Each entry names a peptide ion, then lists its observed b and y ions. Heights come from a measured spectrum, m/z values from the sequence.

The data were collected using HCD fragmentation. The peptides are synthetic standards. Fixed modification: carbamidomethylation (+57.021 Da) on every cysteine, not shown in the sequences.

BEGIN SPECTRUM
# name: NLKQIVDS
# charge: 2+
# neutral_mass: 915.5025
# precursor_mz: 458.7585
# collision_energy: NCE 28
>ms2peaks
[597.3719, 100%] b5+
[221.0768, 82%] y2+
[484.2878, 44%] b4+
[106.0499, 39%] y1+
[689.3828, 39%] y6+
[696.4403, 35%] b6+
[228.1343, 18%] b2+
[811.4672, 15%] b7+
[356.2292, 13%] b3+
[433.2293, 11%] y4+
[320.1452, 6%] y3+
[348.7238, 2%] b6++
[406.2372, 2%] b7++
[802.4669, 2%] y7+
END SPECTRUM

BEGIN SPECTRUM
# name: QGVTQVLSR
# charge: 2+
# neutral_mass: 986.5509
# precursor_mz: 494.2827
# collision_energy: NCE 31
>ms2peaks
[703.4097, 100%] y6+
[474.3035, 84%] y4+
[375.2350, 63%] y3+
[602.3621, 55%] y5+
[262.1510, 37%] y2+
[802.4781, 29%] y7+
[859.4996, 24%] y8+
[186.0873, 23%] b2+
[285.1557, 23%] b3+
[175.1190, 21%] y1+
[386.2034, 5%] b4+
[352.2085, 4%] y6++
[301.6847, 1%] y5++
END SPECTRUM

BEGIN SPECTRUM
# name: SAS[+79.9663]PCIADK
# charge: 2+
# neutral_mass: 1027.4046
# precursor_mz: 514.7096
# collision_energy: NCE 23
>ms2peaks
[262.1397, 100%] y2+
[147.1128, 49%] y1+
[703.3444, 29%] y6+
[159.0764, 26%] b2+
[870.3427, 21%] y7+
[326.0748, 20%] b3+
[333.1768, 13%] y3+
[435.6750, 7%] y7++
[471.1935, 6%] y8++
[352.1758, 5%] y6++
[446.2609, 3%] y4+
[606.2916, 3%] y5+
END SPECTRUM

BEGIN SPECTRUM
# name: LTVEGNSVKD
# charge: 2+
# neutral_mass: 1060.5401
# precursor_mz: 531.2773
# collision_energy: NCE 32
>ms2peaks
[847.4156, 100%] y8+
[748.3472, 68%] y7+
[215.1390, 57%] b2+
[619.3046, 51%] y6+
[948.4633, 48%] y9+
[262.1397, 37%] y2+
[134.0448, 17%] y1+
[424.2114, 11%] y8++
[448.2402, 10%] y4+
[361.2082, 7%] y3+
[443.2500, 5%] b4+
[474.7353, 3%] y9++
END SPECTRUM

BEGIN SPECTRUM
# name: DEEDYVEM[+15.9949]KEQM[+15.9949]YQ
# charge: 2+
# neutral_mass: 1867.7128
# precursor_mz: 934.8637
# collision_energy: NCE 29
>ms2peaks
[245.0768, 100%] b2+
[489.1464, 86%] b4+
[310.1397, 73%] y2+
[147.0764, 53%] y1+
[1118.4492, 47%] y8+
[652.2097, 43%] b5+
[374.1194, 39%] b3+
[842.3713, 26%] y6+
[1217.5177, 24%] y9+
[989.4067, 22%] y7+
[457.1751, 20%] y3+
[751.2781, 15%] b6+
[780.2974, 10%] b12++
[585.2337, 9%] y4+
[880.3207, 7%] b7+
[1284.4937, 6%] b10+
[748.3076, 5%] y11++
[706.7797, 4%] b11++
[1027.3561, 4%] b8+
[1412.5522, 4%] b11+
[642.7505, 3%] b10++
[714.2763, 3%] y5+
[1380.5811, 3%] y10+
[1495.6079, 3%] y11+
[690.7941, 2%] y10++
[1559.5876, 2%] b12+
END SPECTRUM

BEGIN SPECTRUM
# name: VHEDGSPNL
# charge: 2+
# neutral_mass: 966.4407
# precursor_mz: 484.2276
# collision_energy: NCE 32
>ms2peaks
[625.2576, 100%] b6+
[237.1346, 44%] b2+
[366.1772, 24%] b3+
[132.1019, 21%] y1+
[836.3533, 21%] b8+
[343.1976, 14%] y3+
[481.2041, 11%] b4+
[538.2256, 10%] b5+
[246.1448, 5%] y2+
[361.6588, 4%] b7++
END SPECTRUM

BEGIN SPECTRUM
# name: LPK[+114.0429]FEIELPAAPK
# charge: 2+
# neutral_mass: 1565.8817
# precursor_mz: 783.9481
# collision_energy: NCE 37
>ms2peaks
[244.1656, 100%] y2+
[483.2926, 43%] y5+
[453.2820, 37%] b3+
[971.5197, 31%] b7+
[315.2027, 19%] y3+
[147.1128, 18%] y1+
[727.4061, 16%] y12++
[729.3930, 16%] b5+
[1114.6143, 14%] y10+
[967.5459, 10%] y9+
[1084.6038, 10%] b8+
[596.3766, 9%] y6+
[725.4192, 7%] y7+
[838.5033, 7%] y8+
[600.3504, 6%] b4+
[842.4771, 5%] b6+
[211.1441, 4%] b2+
[1356.7522, 4%] y11+
[386.2398, 3%] y4+
[486.2635, 3%] b7++
[678.8797, 1%] y11++
END SPECTRUM